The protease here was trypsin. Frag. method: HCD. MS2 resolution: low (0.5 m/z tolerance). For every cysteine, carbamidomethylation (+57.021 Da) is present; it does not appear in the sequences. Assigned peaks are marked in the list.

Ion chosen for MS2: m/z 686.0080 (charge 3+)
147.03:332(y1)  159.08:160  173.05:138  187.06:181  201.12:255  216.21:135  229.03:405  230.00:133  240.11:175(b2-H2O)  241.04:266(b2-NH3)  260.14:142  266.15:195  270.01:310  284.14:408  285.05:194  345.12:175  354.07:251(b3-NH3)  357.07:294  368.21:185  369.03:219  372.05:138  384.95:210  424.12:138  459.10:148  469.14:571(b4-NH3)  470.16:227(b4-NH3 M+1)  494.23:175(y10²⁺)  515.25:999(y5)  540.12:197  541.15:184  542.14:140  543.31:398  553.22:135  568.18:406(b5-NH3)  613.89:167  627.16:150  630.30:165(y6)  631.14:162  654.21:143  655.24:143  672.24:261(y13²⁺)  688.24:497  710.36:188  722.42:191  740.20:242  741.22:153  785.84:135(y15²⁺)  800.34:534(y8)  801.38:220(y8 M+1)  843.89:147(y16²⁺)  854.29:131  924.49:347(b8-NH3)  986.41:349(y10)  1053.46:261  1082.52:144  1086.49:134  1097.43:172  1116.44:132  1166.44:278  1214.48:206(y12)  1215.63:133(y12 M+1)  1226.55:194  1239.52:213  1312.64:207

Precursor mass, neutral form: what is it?
First m/z − 1.00728, then × 3: 2055.002 Da.

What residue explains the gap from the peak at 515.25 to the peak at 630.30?
With a residue mass of 115.03, aspartate (D) matches the gap of 115.05.

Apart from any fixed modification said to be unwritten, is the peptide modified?
No, none to report.

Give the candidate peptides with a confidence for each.
QELDVEKVEGELGDGPDVK, near certain

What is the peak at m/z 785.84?
m/z 785.84 is labelled y15²⁺, which refers to the last 15 residues (VEKVEGELGDGPDVK), charge 2+.

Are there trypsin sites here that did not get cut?
1; cleavage was missed after K7.

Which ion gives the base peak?
m/z 515.25 is assigned as y5, that is, the last 5 residues (GPDVK), charge 1+.